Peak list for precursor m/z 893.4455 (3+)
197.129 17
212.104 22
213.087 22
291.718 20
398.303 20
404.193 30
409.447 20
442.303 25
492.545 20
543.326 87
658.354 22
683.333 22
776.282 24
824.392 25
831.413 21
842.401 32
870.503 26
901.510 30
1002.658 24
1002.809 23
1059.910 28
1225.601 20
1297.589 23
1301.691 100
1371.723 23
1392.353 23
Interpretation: GVHTTTSSAM[Oxidation]FQLPGGGYVIDTPGIR, probability 0.60; anything else, probability 0.40
Interpreted peaks: 1301.691 y13+, 543.326 y5+, 842.401 b9+, 870.503 y8+, 824.392 b9-H2O+, 658.354 y6+, 212.104 internal PGG

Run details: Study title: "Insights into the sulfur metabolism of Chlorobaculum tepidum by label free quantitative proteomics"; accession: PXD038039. In terms of species, the sample is from Chlorobaculum tepidum TLS. The sample was digested using trypsin. Fragmentation = HCD.